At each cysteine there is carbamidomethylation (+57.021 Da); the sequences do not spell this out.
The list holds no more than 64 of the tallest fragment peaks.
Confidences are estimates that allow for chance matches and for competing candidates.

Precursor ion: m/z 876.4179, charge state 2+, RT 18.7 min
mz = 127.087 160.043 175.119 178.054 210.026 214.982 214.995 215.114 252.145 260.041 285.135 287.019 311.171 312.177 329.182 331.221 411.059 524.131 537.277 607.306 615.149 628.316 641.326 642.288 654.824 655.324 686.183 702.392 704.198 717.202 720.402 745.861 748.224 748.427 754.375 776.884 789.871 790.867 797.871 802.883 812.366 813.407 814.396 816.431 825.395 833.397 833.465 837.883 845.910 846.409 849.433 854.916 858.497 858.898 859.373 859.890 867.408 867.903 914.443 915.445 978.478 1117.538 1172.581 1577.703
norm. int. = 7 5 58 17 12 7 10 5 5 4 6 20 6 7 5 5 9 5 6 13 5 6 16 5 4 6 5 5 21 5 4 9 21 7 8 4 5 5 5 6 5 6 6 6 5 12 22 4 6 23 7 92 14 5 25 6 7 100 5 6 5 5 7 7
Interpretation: (carb)-SNPEFRELEASHHR, 0.90
Theoretical neutral mass: 1750.8135 Da | Precursor mass error: +4.4 ppm | Explained intensity: 32% | Bond coverage: 7 of 13 | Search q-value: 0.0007 | Source protein: DUF465 domain-containing protein (NITINOP_2798, A0A0S4KX20) | Location: 14-27 | Order not shown by the fragments: S1-N2, P3-E4, F5-R6, L8-E9, A10-H12
Ions assigned:
175.119 → y_1
312.177 → y_2
607.306 → y_5
641.326 → y_10++
745.861 → y_12-NH3++
754.375 → y_12++
802.883 → y_13-NH3++
849.433 → y_7
867.408 → precursor-H2O++
867.903 → precursor-NH3++
978.478 → y_8
1577.703 → b_13

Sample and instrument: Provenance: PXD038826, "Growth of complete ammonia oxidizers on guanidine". Sample organism: Candidatus Nitrospira inopinata. The proteins had been digested by trypsin. The mass spectrometer used was Q Exactive HF, with HCD as the fragmentation method.